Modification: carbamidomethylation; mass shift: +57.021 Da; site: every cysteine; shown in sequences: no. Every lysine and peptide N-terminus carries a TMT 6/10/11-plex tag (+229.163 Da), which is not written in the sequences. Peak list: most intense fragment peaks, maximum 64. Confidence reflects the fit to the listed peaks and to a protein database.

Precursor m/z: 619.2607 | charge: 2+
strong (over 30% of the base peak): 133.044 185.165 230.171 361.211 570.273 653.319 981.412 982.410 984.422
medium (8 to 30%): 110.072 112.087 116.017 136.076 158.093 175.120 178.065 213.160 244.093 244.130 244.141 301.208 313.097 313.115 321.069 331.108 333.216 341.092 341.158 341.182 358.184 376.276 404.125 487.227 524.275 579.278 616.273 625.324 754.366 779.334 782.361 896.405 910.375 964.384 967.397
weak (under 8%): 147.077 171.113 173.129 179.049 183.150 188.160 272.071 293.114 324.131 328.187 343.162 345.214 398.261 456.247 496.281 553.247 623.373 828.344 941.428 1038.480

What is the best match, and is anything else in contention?
T[+79.9663]IQ[+0.9840]ENS[+79.9663]R
Est. probability: 0.99

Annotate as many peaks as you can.
ion	m/z
imm. R-NH3	112.087
y1-NH3	158.093
y1	175.120
whole tag	230.171
y2-H3PO4	244.141
y3-H3PO4	358.184
y4-H3PO4	487.227
a2	496.281
b2	524.275
precursor-H3PO4²⁺	570.273
y5-H3PO4	616.273
a3	625.324
b3	653.319
a4	754.366
b4	782.361
b5	896.405

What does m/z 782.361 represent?
The annotation at m/z 782.361 is b4, which stands for the first 4 residues (TIQE), charge 1+.

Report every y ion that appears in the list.
y1.